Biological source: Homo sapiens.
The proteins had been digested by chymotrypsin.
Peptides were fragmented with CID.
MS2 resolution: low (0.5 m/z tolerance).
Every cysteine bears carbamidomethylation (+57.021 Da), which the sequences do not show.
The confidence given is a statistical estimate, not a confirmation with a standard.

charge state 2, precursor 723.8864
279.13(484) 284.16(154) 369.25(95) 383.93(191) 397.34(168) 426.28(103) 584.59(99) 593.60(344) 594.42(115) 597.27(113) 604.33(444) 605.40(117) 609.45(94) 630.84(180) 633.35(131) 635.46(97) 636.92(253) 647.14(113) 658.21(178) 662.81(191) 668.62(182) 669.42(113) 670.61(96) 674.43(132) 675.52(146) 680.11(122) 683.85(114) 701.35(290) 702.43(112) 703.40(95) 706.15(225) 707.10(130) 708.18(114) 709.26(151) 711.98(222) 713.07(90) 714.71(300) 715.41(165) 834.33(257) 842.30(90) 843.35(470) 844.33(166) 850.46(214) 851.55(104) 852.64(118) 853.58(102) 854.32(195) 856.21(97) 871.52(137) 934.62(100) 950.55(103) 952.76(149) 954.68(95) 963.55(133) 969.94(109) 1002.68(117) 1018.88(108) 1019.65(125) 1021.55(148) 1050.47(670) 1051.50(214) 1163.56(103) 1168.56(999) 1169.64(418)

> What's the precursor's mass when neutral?
M = (m/z − 1.00728) × 2 = 1445.758 Da.

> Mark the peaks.
279.13 is y2+ | 426.28 is y3+ | 597.27 is y5+ | 854.32 is y7+ | 1050.47 is y9+ | 1163.56 is y10+ | 284.16 is b3+ | 397.34 is b4+ | 850.46 is b8+ | 1021.55 is b10+ | 1168.56 is b11+ | 369.25 is a4+ | 714.71 is precursor-H2O++ | 851.55 is b8+ M+1 | 1051.50 is y9+ M+1 | 1169.64 is b11+ M+1

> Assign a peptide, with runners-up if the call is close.
VIALPVEQGNFPY
Match confidence: almost certain

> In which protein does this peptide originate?
Protein CutA (CUTA, O60888), residues 148 to 160.

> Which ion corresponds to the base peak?
Peak m/z 1168.56 -> b11+: the first 11 residues (VIALPVEQGNF), charge 1+.